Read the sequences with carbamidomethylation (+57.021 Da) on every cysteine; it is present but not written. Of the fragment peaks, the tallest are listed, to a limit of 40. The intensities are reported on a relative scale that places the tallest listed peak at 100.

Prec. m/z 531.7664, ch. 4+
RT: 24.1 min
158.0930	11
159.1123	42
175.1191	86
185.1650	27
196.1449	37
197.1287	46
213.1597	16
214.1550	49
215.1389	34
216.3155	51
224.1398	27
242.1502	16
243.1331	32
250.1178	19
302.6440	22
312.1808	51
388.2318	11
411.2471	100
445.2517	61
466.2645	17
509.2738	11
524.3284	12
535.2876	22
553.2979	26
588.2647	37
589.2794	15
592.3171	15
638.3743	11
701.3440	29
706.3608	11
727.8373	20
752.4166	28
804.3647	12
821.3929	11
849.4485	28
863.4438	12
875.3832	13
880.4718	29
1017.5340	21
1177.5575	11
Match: QILESVNYCHQNNIVHR (confidence 99%)
Formula: C90H142N30O28S
Share of listed intensity explained: 59%
Bond coverage: 11 of 16
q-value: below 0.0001
Protein: calcium/calmodulin-dependent protein kinase (A0A068Y1E8)
Protein positions: 118-134
Precursor neutral mass: 2123.036 Da
Residues the ladder does not order: Q1-I2, L3-V6, N7-Y8
Assigned peaks: 158.0930 y1-NH3, 175.1191 y1, 185.1650 internal-IV-CO, 213.1597 internal-IV, 214.1550 a2, 215.1389 internal-LE-CO, 224.1398 b2-H2O, 242.1502 b2, 243.1331 internal-LE, 312.1808 y2, 411.2471 y3, 466.2645 b4-H2O, 509.2738 y8^2, 524.3284 y4, 553.2979 b5-H2O, 589.2794 y9^2, 638.3743 y5, 727.8373 y11^2, 752.4166 y6, 863.4438 y7-NH3, 880.4718 y7, 1017.5340 y8, 1177.5575 y9
Another precursor seems to contribute: KGDSAEIADNFGVNR/3 at m/z 531.59, with 388.2318 y3, 445.2517 y4, 588.2647 b6, 592.3171 y5, 701.3440 b7, 706.3608 y6, 821.3929 y7

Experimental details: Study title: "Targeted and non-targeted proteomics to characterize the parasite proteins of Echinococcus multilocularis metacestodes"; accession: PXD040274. In terms of species, the sample is from Echinococcus multilocularis. Recorded for this sample: material: metacestode vesicle tissue; method: nanoLC C18, Q Exactive, data-dependent label-free. Peptides were generated by digestion with trypsin. The peptide ions were fragmented by HCD.